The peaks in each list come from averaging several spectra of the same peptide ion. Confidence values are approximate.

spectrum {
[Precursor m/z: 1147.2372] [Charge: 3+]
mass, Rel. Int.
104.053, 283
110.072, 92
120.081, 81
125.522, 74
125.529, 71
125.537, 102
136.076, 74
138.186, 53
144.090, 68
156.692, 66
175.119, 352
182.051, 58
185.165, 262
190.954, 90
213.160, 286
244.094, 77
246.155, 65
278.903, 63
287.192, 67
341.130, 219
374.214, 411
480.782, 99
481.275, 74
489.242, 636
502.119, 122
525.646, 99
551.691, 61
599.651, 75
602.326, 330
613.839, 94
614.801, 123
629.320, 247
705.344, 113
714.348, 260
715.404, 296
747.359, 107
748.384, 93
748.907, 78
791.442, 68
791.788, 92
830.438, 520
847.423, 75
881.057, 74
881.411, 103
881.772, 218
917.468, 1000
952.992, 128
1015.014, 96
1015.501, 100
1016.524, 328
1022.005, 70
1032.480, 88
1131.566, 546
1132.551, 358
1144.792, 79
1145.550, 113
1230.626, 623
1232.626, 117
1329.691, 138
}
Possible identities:
  DYQKVLDDTMAVADILTSMVVDVSDLLDQAR | 90%
Monoisotopic mass: 3438.6898 Da | Source protein: Adenylosuccinate synthetase (purA, P0A7D4) | Residues: 183-213 | Species: Escherichia coli | Order not fixed by the main ion series: D1-M19
Fragment annotation:
175.12  y1
246.16  y2
374.21  y3
489.24  y4
602.33  y5
715.40  y6
830.44  y7
917.47  y8
1016.52  y9
1131.57  y10
1230.63  y11
1329.69  y12
1022.01  y19-H2O^2
185.17  internal VL-CO
213.16  internal VL
244.09  internal DQ
104.05  immonium M
136.08  immonium Y
1132.55  y10 iso1

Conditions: Sample: Escherichia coli. Fragmentation by HCD.